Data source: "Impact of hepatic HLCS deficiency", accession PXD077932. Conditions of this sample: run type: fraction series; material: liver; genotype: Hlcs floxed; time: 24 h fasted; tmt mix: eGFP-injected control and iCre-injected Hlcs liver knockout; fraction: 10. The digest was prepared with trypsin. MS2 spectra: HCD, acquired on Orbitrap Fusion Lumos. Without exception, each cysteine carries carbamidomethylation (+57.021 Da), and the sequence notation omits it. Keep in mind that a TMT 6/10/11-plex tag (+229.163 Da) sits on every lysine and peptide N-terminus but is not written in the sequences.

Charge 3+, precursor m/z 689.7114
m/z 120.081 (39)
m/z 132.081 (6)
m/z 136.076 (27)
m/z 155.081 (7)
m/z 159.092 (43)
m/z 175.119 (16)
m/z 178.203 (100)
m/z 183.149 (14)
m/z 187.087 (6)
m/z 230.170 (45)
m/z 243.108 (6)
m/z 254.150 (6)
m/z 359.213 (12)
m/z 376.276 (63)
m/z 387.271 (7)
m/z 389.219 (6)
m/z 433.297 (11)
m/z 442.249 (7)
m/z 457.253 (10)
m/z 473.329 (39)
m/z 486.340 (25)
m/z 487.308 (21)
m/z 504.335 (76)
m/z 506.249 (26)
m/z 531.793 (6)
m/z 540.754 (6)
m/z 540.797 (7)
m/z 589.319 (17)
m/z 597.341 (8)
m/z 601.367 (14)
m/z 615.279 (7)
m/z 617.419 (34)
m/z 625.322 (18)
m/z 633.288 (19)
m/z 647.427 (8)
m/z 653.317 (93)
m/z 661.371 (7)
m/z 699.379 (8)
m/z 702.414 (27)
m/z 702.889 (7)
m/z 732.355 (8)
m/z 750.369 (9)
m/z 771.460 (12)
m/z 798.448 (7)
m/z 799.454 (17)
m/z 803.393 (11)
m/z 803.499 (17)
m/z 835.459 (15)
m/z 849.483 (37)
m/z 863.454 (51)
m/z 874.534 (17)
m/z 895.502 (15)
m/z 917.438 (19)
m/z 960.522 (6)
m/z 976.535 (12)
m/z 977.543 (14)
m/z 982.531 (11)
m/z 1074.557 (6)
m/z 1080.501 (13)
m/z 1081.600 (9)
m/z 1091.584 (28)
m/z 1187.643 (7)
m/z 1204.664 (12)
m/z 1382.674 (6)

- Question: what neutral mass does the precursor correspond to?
  First m/z − 1.00728, then × 3: 2066.112 Da.

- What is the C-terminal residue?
  Arginine [R].

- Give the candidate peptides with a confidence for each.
  EM[+15.9949]FPIINQFTDVLVR
ID confidence: high

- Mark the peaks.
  {"y1": 175.12, "y3": 387.27, "y4": 486.34, "y5": 601.37, "y6": 702.41, "y7": 849.48, "y8": 977.54, "y9": 1091.58, "y10": 1204.66, "b1": 359.21, "b2": 506.25, "b3": 653.32, "b4": 750.37, "b5": 863.45, "b6": 976.54, "y8-NH3": 960.52, "y9-NH3": 1074.56, "y10-NH3": 1187.64, "b2-CH4SO": 442.25, "b3-CH4SO": 589.32, "b4-H2O": 732.36, "b5-CH4SO": 799.45, "a3": 625.32, "a5": 835.46, "immonium F": 120.08, "tag ion": 230.17}